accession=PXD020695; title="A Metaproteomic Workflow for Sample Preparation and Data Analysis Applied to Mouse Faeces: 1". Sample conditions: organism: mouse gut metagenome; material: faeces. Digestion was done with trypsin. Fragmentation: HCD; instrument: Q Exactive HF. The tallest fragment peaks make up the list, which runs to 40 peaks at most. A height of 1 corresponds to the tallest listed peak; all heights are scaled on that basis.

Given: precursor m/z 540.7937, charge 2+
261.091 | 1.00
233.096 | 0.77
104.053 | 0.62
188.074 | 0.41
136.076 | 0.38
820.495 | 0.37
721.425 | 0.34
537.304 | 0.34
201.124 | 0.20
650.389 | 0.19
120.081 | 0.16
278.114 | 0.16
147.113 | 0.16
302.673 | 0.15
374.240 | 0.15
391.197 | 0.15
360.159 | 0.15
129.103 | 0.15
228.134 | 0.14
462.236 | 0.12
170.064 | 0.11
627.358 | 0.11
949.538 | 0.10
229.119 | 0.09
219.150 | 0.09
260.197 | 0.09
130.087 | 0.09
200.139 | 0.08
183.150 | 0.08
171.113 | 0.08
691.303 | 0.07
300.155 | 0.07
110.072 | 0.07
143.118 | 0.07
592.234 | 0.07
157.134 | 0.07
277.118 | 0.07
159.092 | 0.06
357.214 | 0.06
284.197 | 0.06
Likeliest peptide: MEVAIYNIK
Estimated confidence: 99%
Monoisotopic mass: 1079.5685 Da
Matched intensity: 80%
Bonds covered: 8 of 8
Neutral mass: 1079.573 Da
Residues the ladder does not order: none
Peak annotations: immonium M at 104.053, y1-H2O at 129.103, y1-NH3 at 130.087, immonium Y at 136.076, internal-VA-CO at 143.118, y1 at 147.113, internal-VA at 171.113, internal-NI-CO at 200.139, internal-EV-CO at 201.124, internal-NI at 228.134, internal-EV at 229.119, a2 at 233.096, y2 at 260.197, b2 at 261.091, internal-YN at 278.114, internal-VAI at 284.197, internal-EVA at 300.155, y3-NH3 at 357.214, b3 at 360.159, y3 at 374.240, internal-IYN at 391.197, internal-AIYN at 462.236, y4 at 537.304, y5 at 650.389, y6 at 721.425, y7 at 820.495, y8 at 949.538